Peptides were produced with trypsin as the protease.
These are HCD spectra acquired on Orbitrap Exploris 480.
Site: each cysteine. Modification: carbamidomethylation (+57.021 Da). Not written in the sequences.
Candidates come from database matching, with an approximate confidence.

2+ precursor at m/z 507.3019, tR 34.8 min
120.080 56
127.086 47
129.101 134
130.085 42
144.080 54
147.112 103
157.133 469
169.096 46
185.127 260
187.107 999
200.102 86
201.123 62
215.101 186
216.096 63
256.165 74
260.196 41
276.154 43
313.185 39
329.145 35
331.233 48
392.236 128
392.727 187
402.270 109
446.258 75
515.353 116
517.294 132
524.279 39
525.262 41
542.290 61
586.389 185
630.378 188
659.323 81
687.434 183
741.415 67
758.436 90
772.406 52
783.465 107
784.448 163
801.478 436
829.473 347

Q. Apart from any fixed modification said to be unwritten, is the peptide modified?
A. No, nothing to report.

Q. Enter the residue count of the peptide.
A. It has 10 residues.

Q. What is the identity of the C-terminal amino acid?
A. It is lysine (K).

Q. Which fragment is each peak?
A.
y1-18: 129.101
y1-17: 130.085
y1: 147.112
a2: 157.133
b2: 185.127
b3: 256.165
y2: 276.154
internal-LAQ: 313.185
y4: 446.258
y5: 517.294
y6: 630.378
y7-17: 741.415
y7: 758.436
y8: 829.473

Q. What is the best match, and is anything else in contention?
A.
#1 ALAQLAGIEK [high, 99%]

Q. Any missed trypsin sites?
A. It has none.

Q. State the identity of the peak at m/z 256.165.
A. Peak at m/z 256.165, assigned b3: the first 3 residues (ALA), charge 1+.

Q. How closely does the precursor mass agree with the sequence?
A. The calculated m/z equals 507.3031; accordingly, the error equals -2.4 ppm.

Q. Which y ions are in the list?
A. y1, y2, y4, y5, y6, y7 and y8.